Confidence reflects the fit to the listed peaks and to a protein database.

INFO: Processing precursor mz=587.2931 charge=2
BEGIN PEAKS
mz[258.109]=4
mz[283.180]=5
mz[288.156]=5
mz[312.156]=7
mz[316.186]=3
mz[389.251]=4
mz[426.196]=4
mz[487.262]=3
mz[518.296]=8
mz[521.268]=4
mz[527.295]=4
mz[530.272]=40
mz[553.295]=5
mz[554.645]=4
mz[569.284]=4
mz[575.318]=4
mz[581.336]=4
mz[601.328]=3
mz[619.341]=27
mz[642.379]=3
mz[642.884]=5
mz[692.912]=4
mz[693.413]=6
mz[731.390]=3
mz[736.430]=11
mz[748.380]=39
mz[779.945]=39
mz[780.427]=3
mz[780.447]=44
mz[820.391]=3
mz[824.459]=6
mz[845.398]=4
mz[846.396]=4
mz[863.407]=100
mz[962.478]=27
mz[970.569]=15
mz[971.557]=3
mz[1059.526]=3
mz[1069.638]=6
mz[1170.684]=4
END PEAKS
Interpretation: GGPVDETELTR (confidence 99%)
PTMs: none
Chemical formula: C48H80N14O20
Calculated monoisotopic mass: 1172.5673 Da
Mass error: +3.7 ppm
Explained intensity: 58%
Order taken from the database: L9-R11
Fragment matches:
y3 +LTR: 389.251
y4 +E: 518.296
y5 +T: 619.341
y6 +E: 748.380
y7 +D: 863.407
y8 +V: 962.478
y9 +P: 1059.526
y9^2: 530.272
b5: 426.196
y5-H2O: 601.328
y7-H2O: 845.398
y7-NH3: 846.396
y9-H2O^2: 521.268
PVD internal: 312.156

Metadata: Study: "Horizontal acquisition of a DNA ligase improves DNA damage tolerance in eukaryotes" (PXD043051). Source species: Adineta vaga. Sample conditions: material: whole animal soluble protein extract. Proteolysis: trypsin. Acquisition instrument: timsTOF Pro.